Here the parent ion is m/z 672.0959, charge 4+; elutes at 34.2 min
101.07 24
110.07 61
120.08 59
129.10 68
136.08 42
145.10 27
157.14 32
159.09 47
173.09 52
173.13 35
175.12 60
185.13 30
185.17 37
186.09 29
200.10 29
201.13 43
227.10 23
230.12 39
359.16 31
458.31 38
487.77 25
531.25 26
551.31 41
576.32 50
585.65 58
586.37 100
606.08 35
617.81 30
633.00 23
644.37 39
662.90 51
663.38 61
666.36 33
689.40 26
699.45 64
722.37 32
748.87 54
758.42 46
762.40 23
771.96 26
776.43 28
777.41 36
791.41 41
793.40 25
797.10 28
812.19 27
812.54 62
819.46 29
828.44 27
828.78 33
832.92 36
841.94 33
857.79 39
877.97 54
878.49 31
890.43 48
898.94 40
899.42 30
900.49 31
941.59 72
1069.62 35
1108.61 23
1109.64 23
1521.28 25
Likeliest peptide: HVEPLLSLDNAFDAGDLREFDRR 0.90
Calculated mass: 2684.3307 Da; Matched intensity: 22%; Backbone bonds with an ion: 8 of 22; Organism: Acididesulfobacillus acetoxydans; Precursor neutral mass: 2684.354 Da
Fragment matches:
101.07 24 (?)
110.07 61 (imm H)
120.08 59 (imm F)
129.10 68 (?)
136.08 42 (?)
145.10 27 (?)
157.14 32 (?)
159.09 47 (?)
173.09 52 (?)
173.13 35 (?)
175.12 60 (y1)
185.13 30 (?)
185.17 37 (?)
186.09 29 (?)
200.10 29 (?)
201.13 43 (?)
227.10 23 (?)
230.12 39 (?)
359.16 31 (?)
458.31 38 (?)
487.77 25 (y7-NH3++)
531.25 26 (?)
551.31 41 (?)
576.32 50 (b5)
585.65 58 (?)
586.37 100 (?)
606.08 35 (?)
617.81 30 (y10++)
633.00 23 (?)
644.37 39 (?)
662.90 51 (?)
663.38 61 (?)
666.36 33 (?)
689.40 26 (b6)
699.45 64 (?)
722.37 32 (y5)
748.87 54 (y12++)
758.42 46 (b7-H2O)
762.40 23 (?)
771.96 26 (?)
776.43 28 (b7)
777.41 36 (?)
791.41 41 (?)
793.40 25 (?)
797.10 28 (?)
812.19 27 (?)
812.54 62 (?)
819.46 29 (?)
828.44 27 (?)
828.78 33 (?)
832.92 36 (?)
841.94 33 (?)
857.79 39 (?)
877.97 54 (?)
878.49 31 (?)
890.43 48 (y15-NH3++)
898.94 40 (y15++)
899.42 30 (?)
900.49 31 (?)
941.59 72 (?)
1069.62 35 (?)
1108.61 23 (?)
1109.64 23 (?)
1521.28 25 (?)

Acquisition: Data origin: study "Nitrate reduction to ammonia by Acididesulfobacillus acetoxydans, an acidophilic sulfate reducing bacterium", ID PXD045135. This one is from Acididesulfobacillus acetoxydans. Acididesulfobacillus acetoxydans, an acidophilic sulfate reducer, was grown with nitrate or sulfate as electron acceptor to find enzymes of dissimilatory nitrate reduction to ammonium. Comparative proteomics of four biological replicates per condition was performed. Experimental condition: strain: DSM 29876; material: cells; medium: anoxic basal medium with glycerol and yeast extract; time: mid-exponential phase; treatment: nitrate as electron acceptor (20 mM nitrate). The digestion used trypsin. Mass spectrometer: Orbitrap Exploris 480. Fragmentation method: HCD.